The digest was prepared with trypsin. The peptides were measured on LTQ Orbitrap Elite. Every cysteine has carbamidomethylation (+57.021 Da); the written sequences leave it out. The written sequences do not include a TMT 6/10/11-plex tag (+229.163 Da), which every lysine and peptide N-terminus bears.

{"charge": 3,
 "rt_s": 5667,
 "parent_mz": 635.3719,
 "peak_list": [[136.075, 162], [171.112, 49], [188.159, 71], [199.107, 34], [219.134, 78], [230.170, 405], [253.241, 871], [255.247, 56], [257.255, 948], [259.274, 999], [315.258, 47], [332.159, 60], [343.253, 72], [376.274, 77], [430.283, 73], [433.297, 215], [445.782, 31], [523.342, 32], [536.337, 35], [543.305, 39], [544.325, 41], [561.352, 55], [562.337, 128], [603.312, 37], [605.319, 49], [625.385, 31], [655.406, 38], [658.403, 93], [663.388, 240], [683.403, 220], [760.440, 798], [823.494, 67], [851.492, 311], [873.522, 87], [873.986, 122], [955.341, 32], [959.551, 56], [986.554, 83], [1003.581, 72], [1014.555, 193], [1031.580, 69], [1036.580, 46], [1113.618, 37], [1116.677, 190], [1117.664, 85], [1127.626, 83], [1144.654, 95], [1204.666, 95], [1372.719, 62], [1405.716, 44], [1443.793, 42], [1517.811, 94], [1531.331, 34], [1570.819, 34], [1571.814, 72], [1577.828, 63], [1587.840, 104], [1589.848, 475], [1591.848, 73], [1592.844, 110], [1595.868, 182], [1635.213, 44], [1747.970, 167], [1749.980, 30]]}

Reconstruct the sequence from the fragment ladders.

The precursor ion (m/z 635.3719, charge 3+) has a neutral mass of 1903.094 Da.

y series from the C-terminal end, starting value H2O + H+ (19.018):
y1 376.274: +357.256 = K(+229.16)
y2 433.297: +57.023 = G
y3 562.337: +129.040 = E
y4 663.388: +101.051 = T
y5 760.440: +97.052 = P
y6 873.522: +113.082 = L/I
y7 1036.580: +163.058 = Y
y9 1204.666: +168.086 = a gap that fits A + P (order open)
From the last y ion to the whole peptide (MH+): 699.44 = an unresolved gap

b series from the N-terminal end, starting value H+ (1.007):
b1 343.253: +342.246 = L/I with the terminal +229.16
b2 430.283: +87.030 = S
b3 544.325: +114.042 = N
b? 1031.580: +487.255 = an unresolved gap
b? 1144.654: +113.074 = L/I

The complement of y 1204.666 lies 156.12 from b 544.325: R

Reading, N- to C-terminus: LSNR(168.086 Da)YLPTEGK (unresolved stretches are given as masses). Read L as L or I.

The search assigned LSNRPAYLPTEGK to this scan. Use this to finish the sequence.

168.086 = PA (calculated 168.090)
The whole peptide comes to 1903.093 Da, against 1903.094 measured.

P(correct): 99%
Peaks accounted for: 136.075 [Y immonium]; 230.170 [tag ion]; 315.258 [a(1)]; 332.159 [internal PAY]; 343.253 [b(1)]; 376.274 [y(1)]; 430.283 [b(2)]; 433.297 [y(2)]; 544.325 [b(3)]; 562.337 [y(3)]; 663.388 [y(4)]; 683.403 [b(4)-NH3]; 760.440 [y(5)]; 851.492 [b(6)-NH3]; 873.522 [y(6)]; 1003.581 [a(7)]; 1014.555 [b(7)-NH3]; 1031.580 [b(7)]; 1036.580 [y(7)]; 1127.626 [b(8)-NH3]; 1144.654 [b(8)]; 1204.666 [y(9)]